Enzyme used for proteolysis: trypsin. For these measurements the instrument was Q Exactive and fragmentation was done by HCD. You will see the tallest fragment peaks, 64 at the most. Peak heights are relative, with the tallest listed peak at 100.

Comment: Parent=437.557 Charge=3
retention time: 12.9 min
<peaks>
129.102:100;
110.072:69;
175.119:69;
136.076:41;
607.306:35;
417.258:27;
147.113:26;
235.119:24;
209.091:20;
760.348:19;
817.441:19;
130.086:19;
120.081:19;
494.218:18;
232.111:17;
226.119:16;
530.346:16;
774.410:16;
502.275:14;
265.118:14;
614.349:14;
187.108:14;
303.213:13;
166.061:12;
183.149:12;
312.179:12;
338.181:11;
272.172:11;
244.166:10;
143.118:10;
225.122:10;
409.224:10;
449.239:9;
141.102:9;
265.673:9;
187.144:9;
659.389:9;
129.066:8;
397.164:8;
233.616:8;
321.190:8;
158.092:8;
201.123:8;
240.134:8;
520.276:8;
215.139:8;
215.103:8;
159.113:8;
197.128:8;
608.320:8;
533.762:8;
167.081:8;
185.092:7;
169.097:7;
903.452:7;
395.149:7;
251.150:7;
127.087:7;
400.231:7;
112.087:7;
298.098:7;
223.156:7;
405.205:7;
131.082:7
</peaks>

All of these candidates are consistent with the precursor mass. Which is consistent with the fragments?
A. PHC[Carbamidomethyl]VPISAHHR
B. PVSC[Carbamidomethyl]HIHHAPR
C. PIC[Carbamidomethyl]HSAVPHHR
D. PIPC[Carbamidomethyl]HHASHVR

The peptide is PHC[Carbamidomethyl]VPISAHHR (A). b and y ions matched: 11 for A, 4 for B, 5 for C and 2 for D.

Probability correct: 0.99
Fragment annotation: 110.072 is Imm-H; 112.087 is Imm-R-NH3; 158.092 is y1-NH3; 175.119 is y1; 225.122 is y3++; 235.119 is b2; 312.179 is y2; 395.149 is b3; 397.164 is internal HC[Carbamidomethyl]V; 405.205 is y10+++; 409.224 is y7++; 449.239 is y3; 494.218 is b4; 520.276 is y4; 607.306 is y5; 817.441 is y7